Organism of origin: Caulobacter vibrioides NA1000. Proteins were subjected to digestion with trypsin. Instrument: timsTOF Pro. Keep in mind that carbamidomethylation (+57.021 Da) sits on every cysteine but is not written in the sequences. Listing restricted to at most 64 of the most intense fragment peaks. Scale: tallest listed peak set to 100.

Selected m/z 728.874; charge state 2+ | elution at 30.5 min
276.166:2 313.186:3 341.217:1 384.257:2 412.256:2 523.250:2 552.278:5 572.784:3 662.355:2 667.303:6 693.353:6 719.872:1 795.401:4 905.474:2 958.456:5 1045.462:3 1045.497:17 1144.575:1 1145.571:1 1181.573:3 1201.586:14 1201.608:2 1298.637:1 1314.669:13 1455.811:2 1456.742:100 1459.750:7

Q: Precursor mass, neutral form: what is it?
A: Neutral mass = 2 × (m/z − 1.00728) = 1455.733 Da.

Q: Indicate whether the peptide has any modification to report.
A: No.

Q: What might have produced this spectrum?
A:
#1 AALGVSYKDFETR: 99%

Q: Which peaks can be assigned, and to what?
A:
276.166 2 y2
313.186 3 b4
341.217 1 int ALGV
384.257 2 unknown
412.256 2 b5
523.250 2 y8++
552.278 5 y4
572.784 3 y9++
662.355 2 b7
667.303 6 y5
693.353 6 y12++
719.872 1 precursor-H2O++
795.401 4 y6
905.474 2 b9
958.456 5 y7
1045.462 3 unknown
1045.497 17 y8
1144.575 1 y9
1145.571 1 y9 M+1
1181.573 3 b11
1201.586 14 y10
1201.608 2 unknown
1298.637 1 unknown
1314.669 13 y11
1455.811 2 unknown
1456.742 100 precursor
1459.750 7 unknown